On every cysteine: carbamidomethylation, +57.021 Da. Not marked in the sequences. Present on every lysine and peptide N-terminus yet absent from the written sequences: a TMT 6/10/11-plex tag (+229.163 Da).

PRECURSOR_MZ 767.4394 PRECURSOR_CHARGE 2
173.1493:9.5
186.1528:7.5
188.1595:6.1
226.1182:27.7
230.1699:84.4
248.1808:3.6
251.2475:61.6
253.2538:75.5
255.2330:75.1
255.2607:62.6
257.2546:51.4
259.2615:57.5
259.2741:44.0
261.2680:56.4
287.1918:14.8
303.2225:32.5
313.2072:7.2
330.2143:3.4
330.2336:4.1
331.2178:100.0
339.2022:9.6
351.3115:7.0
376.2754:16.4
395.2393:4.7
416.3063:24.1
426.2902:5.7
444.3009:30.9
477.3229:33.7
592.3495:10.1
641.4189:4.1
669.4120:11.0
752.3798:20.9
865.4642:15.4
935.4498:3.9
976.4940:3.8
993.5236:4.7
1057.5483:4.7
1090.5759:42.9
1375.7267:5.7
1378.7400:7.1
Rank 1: TIPQICDTK (0.99)
Formula: C61[13C]8H118N14[15N]2O20S | Theoretical neutral mass: 1532.8638 Da | Error: +0.3 ppm | Explained intensity: 43% | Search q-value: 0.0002 | Precursor neutral mass: 1532.864 Da
Identified fragments: 376.2754 is y1, 477.3229 is y2, 592.3495 is y3, 752.3798 is y4, 865.4642 is y5, 993.5236 is y6, 1090.5759 is y7, 331.2178 is b1, 444.3009 is b2, 669.4120 is b4, 1057.5483 is b7, 976.4940 is y6-NH3, 426.2902 is b2-H2O, 303.2225 is a1, 416.3063 is a2, 641.4189 is a4, 339.2022 is internal IPQ, 230.1699 is intact tag

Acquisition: The sample was taken from Mytilus galloprovincialis. Sample conditions: material: oocytes; multiplexed conditions: seawater control, DMSO 1.5 M, ethylene glycol 1.5 M, each cryoprotectant with flash freezing or monitored slow freezing; fraction: 5. Digestion enzyme: trypsin. Which instrument? LTQ Orbitrap Elite.